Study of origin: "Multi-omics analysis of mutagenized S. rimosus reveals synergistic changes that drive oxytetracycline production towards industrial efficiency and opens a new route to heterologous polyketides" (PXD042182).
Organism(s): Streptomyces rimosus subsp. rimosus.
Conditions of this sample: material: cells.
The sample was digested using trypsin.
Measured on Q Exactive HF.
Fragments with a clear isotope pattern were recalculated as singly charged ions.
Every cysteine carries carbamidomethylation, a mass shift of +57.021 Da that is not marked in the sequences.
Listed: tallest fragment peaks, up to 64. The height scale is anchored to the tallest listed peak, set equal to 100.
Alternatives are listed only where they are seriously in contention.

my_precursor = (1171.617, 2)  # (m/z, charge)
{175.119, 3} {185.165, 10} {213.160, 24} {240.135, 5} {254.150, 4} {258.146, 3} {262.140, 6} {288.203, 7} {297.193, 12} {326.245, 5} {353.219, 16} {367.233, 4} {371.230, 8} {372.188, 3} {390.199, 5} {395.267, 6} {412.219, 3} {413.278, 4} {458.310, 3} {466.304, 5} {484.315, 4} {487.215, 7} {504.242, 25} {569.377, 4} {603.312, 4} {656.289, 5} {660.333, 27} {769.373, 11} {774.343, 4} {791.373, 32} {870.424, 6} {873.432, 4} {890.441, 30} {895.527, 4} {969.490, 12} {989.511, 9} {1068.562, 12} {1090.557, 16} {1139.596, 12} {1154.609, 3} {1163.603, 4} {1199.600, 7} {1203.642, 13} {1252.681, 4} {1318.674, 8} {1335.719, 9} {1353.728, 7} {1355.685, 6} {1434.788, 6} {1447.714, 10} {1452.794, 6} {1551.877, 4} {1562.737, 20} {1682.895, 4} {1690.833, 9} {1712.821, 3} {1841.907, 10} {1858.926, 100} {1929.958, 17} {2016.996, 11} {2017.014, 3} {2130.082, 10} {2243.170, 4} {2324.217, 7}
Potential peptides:
1) VLISAPAKDEDITVVMGVNQDK	near certain, 99%
Modified residues: none
Monoisotopic mass: 2341.2199 Da
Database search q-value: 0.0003
Protein match: Glyceraldehyde-3-phosphate dehydrogenase 2 (gap2, A0ABY3Z951)
Fragment matches:
mz,ion
262.140,y2
390.199,y3
504.242,y4
603.312,y5
660.333,y6
791.373,y7
890.441,y8
989.511,y9
1090.557,y10
1203.642,y11
1318.674,y12
1447.714,y13
1562.737,y14
1690.833,y15
1858.926,y17
1929.958,y18
2016.996,y19
2130.082,y20
2243.170,y21
213.160,b2
326.245,b3
413.278,b4
484.315,b5
895.527,b9
1139.596,b11
1252.681,b12
1353.728,b13
1452.794,b14
1551.877,b15
1682.895,b16
372.188,y3-H2O
487.215,y4-NH3
774.343,y7-NH3
1841.907,y17-NH3
395.267,b4-H2O
466.304,b5-H2O
1335.719,b13-H2O
1434.788,b14-H2O
185.165,a2
240.135,int(APA)
297.193,int(PAK)
412.219,int(PAKD)
656.289,int(PAKDED)